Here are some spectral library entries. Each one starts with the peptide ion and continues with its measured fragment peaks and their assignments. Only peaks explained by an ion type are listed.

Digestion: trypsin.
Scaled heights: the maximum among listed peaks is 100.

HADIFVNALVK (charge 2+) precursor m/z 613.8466
110.071	56	imm H
120.080	100	imm F
147.112	35	y1
181.109	16	a2
209.103	28	b2
246.180	13	y2
306.121	8	b3-H2O
324.128	10	b3
390.195	8	b7-H2O++
437.214	10	b4
584.286	16	b5
683.348	17	b6
797.394	28	b7
868.428	48	b8
981.510	17	b9
1018.600	20	y9
1089.637	18	y10
Certainty: high

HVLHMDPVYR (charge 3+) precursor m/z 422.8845
110.071	100	imm H
175.117	34	y1
209.141	12	a2
237.135	10	b2
259.143	29	y4-NH3++
321.158	6	y2-NH3
332.209	10	b3-H2O
350.219	14	b3
487.280	12	b4
534.305	78	y4
733.341	19	b6
780.385	9	y6
Certainty: fairly high

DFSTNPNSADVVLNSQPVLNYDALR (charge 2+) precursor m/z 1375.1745
175.119	10	y1
212.103	6	int(NP)
235.108	9	a2
263.103	8	b2
288.202	3	y2
299.135	6	int(PNS)
303.130	3	int(STN)
332.125	3	b3-H2O
350.135	5	b3
359.240	17	y3
370.173	3	int(PNSA)
433.173	6	b4-H2O
474.267	8	y4
485.200	22	int(PNSAD)
547.214	6	b5-H2O
584.268	11	int(PNSADV)
637.333	14	y5
751.375	25	y6
759.295	3	b7-NH3
846.329	4	b8-NH3
864.462	23	y7
916.375	4	b9-H2O
934.390	4	b9
963.526	4	y8
1032.398	4	b10-NH3
1043.557	4	y9-NH3
1049.417	4	b10
1060.579	100	y9
1130.467	6	b11-H2O
1148.488	6	b11
1171.614	5	y10-NH3
1188.638	15	y10
1229.537	4	b12-H2O
1247.555	4	b12
1275.669	26	y11
1372.689	5	y12-NH3
1389.712	32	y12
1485.774	4	y13-NH3
1502.799	36	y13
1584.836	2	y14-NH3
1601.866	20	y14
1700.932	5	y15
1815.963	6	y16
1887.000	2	y17
2168.102	7	y20-NH3
2185.122	11	y20
Certainty: high

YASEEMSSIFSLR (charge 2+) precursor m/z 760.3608
120.081	36	imm F
136.075	86	imm Y
207.113	54	a2
235.108	41	b2
304.129	8	b3-H2O
322.139	12	b3
346.124	17	int(SEE)
522.298	27	y4
722.420	34	y6
809.453	93	y7
940.492	82	y8
1069.544	100	y9
1198.580	30	y10
1285.608	86	y11
1356.658	14	y12
Certainty: fairly high
Competing matches: YASEEMSSLFSLR (very low)